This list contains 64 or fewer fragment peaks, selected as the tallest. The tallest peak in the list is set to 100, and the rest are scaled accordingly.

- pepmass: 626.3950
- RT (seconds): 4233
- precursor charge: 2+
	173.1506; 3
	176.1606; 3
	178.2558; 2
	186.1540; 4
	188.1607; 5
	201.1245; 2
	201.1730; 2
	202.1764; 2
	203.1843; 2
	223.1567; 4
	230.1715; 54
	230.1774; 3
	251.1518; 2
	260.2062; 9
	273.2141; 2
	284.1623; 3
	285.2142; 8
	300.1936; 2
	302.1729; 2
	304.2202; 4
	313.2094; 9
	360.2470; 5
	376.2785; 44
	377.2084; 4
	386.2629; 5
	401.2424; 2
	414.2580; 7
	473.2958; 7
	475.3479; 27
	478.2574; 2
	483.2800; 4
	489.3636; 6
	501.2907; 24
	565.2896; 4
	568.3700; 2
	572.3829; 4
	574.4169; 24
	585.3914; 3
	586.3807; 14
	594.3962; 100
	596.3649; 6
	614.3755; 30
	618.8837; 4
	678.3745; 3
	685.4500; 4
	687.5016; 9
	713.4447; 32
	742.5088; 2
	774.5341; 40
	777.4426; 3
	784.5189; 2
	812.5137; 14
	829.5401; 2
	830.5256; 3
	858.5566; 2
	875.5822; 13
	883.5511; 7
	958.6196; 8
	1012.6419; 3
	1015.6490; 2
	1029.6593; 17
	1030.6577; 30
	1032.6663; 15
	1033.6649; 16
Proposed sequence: (+229.16)-M(+15.99)TSIVVK(+229.16)
Confidence: secure, 99%
Close rivals: nothing close
Calculated monoisotopic mass: 1250.7674 Da | Mass error: +6.4 ppm | Bond coverage: 6 of 6 | Protein's organism: Desulfitobacterium hafniense | Observed mass: 1250.775 Da | Peptide ends: one end was not made by the enzyme | Order not fixed by the main ion series: none
Fragment assignments: cleaved tag (230.1715); internal-TSI-18 (284.1623); internal-SIV (300.1936); internal-TSI (302.1729); y1 (376.2785); b1 (377.2084); internal-TSIV (401.2424); b2-64 (414.2580); y2 (475.3479); b2 (478.2574); b3-64 (501.2907); b3 (565.2896); y3 (574.4169); prec-64^2+ (594.3962); b4-64 (614.3755); b4 (678.3745); y4 (687.5016); b5-64 (713.4447); y5 (774.5341); b5 (777.4426); b6-64 (812.5137); y6-17 (858.5566); y6 (875.5822)

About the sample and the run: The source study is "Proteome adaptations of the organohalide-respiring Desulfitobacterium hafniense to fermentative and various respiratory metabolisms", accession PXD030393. This sample is of Desulfitobacterium hafniense DCB-2 origin. Conditions of this sample: strain: DCB-2; material: cells; extract: OFF-Gel peptide fraction; fraction: 12. Protease used: trypsin. Instrument: Orbitrap Fusion Lumos (fragmentation by HCD).